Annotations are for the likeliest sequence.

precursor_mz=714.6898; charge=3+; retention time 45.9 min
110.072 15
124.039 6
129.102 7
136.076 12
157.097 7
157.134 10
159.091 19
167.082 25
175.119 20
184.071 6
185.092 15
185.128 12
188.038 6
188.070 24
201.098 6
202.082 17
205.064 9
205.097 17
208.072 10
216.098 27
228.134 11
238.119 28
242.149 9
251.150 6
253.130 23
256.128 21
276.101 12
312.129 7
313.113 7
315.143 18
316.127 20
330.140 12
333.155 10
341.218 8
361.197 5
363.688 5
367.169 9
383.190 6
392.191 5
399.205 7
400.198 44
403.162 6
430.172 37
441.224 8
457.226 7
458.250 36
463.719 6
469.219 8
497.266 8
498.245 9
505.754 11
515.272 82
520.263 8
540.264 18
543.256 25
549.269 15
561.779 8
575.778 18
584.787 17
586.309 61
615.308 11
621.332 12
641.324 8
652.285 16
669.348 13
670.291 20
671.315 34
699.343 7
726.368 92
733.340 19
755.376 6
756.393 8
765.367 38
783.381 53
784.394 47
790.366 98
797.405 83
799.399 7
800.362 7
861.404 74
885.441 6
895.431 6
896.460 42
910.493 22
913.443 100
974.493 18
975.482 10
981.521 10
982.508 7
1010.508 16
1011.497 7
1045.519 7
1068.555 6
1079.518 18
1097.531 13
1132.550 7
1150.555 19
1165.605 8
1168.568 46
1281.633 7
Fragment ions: y1 +R at 175.119; y2 +W at 361.197; y3 +P at 458.250; y4 +G at 515.272; y5 +A at 586.309; y6 +M[Oxidation] at 733.340; y6^2+ at 367.169; y7 +G at 790.366; y8 +A at 861.404; y9 +L at 974.493; y10 +A at 1045.519; y11 +S at 1132.550; y12^2+ +P at 615.308; b3 +YEH at 430.172; b4 +I at 543.256; b5 +Q at 671.315; b6 +L at 784.394; b7 +E at 913.443; b7^2+ at 457.226; b8 +P at 1010.508; b8^2+ at 505.754; b9 +S at 1097.531; b9^2+ at 549.269; b10 +A at 1168.568; b10^2+ at 584.787; b11 +L at 1281.633; b11^2+ at 641.324; y3-NH3 at 441.224; y4-NH3 at 498.245; y6-CH4SO at 669.348; y7-CH4SO at 726.368; y8-CH4SO at 797.405; y9-CH4SO at 910.493; y10-CH4SO at 981.521; y11-CH4SO at 1068.555; y12-CH4SO at 1165.605; b7-H2O at 895.431; b9-H2O at 1079.518; b9-H2O^2+ at 540.264; b10-H2O at 1150.555; b10-H2O^2+ at 575.778; b18-H2O^2+ at 975.482; a7 at 885.441; internal PS-CO at 157.097; internal AL-CO at 157.134; internal PS-H2O at 167.082; internal PS at 185.092; internal AL at 185.128; internal GM[Oxidation] at 205.064; internal PSA-H2O at 238.119; internal IQ at 242.149; internal HI at 251.150; internal PSA at 256.128; internal AGM[Oxidation] at 276.101; immonium H at 110.072; immonium Y at 136.076; immonium W at 159.091
Suggested sequence: YEHIQLEPSALAGM[Oxidation]AGPWR (secure)
Modified residues: oxidation on M14 | Theoretical neutral mass: 2141.0364 Da | Precursor error: +5.2 ppm | Share of listed intensity explained: 70% | Bond coverage: 16 of 18 | Measured neutral mass: 2141.048 Da | Residues whose order the peaks leave open: Y1-H3

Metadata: Cleavage enzyme: trypsin. These are HCD spectra acquired on Q Exactive.